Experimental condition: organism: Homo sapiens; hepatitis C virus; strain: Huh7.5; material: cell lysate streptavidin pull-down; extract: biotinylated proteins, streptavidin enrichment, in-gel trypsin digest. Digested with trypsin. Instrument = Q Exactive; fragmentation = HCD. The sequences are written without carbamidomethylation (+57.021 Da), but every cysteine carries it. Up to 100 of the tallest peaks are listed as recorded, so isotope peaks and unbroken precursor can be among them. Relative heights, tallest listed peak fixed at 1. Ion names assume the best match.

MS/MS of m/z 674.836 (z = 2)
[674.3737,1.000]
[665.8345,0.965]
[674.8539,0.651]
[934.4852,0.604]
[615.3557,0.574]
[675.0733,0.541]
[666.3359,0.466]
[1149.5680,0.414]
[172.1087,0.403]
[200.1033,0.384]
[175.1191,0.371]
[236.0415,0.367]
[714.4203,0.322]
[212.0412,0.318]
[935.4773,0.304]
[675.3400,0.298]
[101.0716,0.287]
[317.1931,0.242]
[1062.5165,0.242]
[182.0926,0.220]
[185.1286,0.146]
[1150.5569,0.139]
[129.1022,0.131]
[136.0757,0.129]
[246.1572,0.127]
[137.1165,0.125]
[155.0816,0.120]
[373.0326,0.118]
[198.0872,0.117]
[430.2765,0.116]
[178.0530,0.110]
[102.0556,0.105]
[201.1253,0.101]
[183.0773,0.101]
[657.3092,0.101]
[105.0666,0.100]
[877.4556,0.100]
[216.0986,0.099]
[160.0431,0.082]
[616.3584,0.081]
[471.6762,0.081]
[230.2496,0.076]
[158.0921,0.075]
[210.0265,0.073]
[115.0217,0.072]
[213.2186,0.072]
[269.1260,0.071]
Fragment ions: 175.1191 y1 +R; 246.1572 y2 +A; 317.1931 y3 +A; 430.2765 y4 +L; 615.3557 y6 +GQ; 714.4203 y7 +V; 877.4556 y8 +M(+31.99); 934.4852 y9 +G; 1149.5680 y11 +SQ; 200.1033 b2 +QA; 158.0921 y1-NH3; 182.0926 b2-H2O; 183.0773 b2-NH3; 269.1260 b3-H2O; 101.0716 a1; 172.1087 a2; 665.8345 parent-H2O^2; 185.1286 int. LA; 198.0872 int. SQ-H2O; 216.0986 int. SQ; 616.3584 y6 iso1; 666.3359 parent-H2O^2 iso1
Ranked matches:
1. QASQGM(+31.99)VGQLAAR, 0.90
Backbone bonds with an ion: 9 of 12
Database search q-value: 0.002
Source protein: RuvB-like 2 (RUVBL2, Q9Y230)
Residues: 41-53
Observed mass: 1347.657 Da
Order not fixed by the main ion series: Q1-A2, S3-Q4, G8-Q9